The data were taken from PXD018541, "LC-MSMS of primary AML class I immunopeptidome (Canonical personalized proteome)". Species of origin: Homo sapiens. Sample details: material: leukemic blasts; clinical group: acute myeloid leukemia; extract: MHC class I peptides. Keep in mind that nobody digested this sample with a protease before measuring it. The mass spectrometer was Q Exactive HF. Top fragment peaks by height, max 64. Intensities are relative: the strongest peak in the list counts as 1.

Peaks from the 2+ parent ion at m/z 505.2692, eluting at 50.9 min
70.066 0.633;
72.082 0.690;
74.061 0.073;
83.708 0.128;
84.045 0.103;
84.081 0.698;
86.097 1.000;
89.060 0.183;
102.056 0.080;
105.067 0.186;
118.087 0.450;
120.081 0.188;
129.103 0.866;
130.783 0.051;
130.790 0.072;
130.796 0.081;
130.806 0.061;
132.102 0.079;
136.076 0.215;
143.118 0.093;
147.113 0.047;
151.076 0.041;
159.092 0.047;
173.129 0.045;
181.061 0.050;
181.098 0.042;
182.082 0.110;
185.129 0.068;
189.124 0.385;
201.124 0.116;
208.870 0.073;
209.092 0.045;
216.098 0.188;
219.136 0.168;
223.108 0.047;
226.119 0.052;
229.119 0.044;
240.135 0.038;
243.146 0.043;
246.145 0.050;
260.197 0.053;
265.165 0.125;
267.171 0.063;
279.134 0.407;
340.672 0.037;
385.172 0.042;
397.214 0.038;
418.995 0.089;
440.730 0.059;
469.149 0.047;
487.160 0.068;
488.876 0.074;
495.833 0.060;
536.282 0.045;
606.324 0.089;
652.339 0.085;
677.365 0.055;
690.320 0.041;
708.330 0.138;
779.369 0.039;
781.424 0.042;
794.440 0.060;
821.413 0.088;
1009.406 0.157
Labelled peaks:
118.09	y(1) +V
189.12	y(2) +A
794.44	y(7)
216.10	b(2) +SQ
708.33	b(6)
821.41	b(7) +L
690.32	b(6)-H2O
72.08	immonium V
84.05	immonium Q-NH3
84.08	immonium K-NH3
86.10	immonium L/I
136.08	immonium Y
Candidates, best first:
1. SQNKSYLAV (confidence 98%)
PTMs: none; Molecular formula: C44H72N12O15; Theoretical neutral mass: 1008.5240 Da; Error: -0.2 ppm; Share of listed intensity explained: 42%; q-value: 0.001; Order not fixed by the main ion series: S1-Q2, N3-Y6